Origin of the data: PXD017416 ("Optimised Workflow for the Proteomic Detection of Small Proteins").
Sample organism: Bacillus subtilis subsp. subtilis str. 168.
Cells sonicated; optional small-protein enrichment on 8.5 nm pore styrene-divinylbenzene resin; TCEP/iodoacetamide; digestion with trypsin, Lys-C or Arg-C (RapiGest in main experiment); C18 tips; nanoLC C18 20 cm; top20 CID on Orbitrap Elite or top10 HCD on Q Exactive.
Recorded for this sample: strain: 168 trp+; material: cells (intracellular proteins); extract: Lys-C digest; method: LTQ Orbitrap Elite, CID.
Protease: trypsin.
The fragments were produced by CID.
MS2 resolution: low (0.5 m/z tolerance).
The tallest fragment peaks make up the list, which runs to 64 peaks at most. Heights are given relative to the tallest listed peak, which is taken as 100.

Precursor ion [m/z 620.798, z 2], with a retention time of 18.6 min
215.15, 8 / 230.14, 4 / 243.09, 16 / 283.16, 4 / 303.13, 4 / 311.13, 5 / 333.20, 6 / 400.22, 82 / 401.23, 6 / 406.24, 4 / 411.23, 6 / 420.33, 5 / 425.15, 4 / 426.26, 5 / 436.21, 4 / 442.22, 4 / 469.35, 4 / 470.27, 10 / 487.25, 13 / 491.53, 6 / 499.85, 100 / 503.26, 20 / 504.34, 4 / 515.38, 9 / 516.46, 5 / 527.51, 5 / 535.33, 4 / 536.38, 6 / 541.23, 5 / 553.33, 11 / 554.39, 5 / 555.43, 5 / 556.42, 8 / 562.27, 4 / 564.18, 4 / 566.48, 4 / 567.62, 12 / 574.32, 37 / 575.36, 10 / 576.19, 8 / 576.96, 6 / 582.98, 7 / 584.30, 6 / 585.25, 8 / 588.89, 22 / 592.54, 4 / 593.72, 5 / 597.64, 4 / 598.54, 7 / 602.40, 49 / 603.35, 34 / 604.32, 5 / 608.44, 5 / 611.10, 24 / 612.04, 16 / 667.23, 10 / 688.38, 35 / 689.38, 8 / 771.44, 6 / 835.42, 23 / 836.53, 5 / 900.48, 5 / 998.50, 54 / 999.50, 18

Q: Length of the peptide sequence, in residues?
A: The peptide is 11 residues long.

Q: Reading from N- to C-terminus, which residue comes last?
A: Lysine, K.

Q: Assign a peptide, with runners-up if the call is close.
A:
  LEYM[Oxidation]NPGSSVK (0.99)

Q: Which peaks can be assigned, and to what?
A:
215.15 a2
243.09 b2
333.20 y3
406.24 b3
420.33 y4
499.85 y9++
535.33 b4-H2O
553.33 b4
554.39 b4 isotope
556.42 y6-H2O
574.32 y6
575.36 y6 isotope
667.23 b5
688.38 y7
689.38 y7 isotope
835.42 y8
836.53 y8 isotope
998.50 y9
999.50 y9 isotope

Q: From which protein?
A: Cysteine synthase (cysK, P37887), residues 35 to 45.

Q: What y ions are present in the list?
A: y3, y4, y6, y7, y8 and y9.